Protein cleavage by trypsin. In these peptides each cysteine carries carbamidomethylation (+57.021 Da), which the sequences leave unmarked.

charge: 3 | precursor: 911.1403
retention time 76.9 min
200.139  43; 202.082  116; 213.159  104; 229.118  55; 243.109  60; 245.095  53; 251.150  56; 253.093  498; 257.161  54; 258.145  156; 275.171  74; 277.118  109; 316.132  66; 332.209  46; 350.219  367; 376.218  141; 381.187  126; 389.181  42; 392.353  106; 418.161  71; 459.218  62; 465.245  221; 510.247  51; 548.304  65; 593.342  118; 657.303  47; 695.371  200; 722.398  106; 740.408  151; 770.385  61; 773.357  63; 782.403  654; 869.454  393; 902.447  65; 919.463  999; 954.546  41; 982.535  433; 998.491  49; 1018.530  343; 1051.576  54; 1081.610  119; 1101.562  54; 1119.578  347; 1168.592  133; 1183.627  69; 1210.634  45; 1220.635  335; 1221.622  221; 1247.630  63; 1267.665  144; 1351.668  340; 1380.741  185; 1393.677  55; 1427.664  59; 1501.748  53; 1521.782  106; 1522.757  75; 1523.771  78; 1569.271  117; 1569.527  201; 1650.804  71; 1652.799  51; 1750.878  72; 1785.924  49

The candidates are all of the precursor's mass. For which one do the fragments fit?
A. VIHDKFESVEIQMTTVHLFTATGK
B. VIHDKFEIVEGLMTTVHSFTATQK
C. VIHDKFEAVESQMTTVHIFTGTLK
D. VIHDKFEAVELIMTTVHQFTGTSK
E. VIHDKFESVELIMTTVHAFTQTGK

Select B (VIHDKFEIVEGLMTTVHSFTATQK).

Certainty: very high
Annotated peaks:
275.17	y(2)
376.22	y(3)
548.30	y(5)
695.37	y(6)
782.40	y(7)
919.46	y(8)
1018.53	y(9)
1119.58	y(10)
1220.64	y(11)
1351.67	y(12)
1521.78	y(14)
1650.80	y(15)
213.16	b(2)
350.22	b(3)
465.25	b(4)
593.34	b(5)
740.41	b(6)
869.45	b(7)
982.54	b(8)
1081.61	b(9)
1210.63	b(10)
1267.67	b(11)
1380.74	b(12)
257.16	y(2)-H2O
258.15	y(2)-NH3
1101.56	y(10)-H2O
332.21	b(3)-H2O
722.40	b(6)-H2O
954.55	a(8)
229.12	internal VE
251.15	internal IH
253.09	internal HD
277.12	internal FE
381.19	internal HDK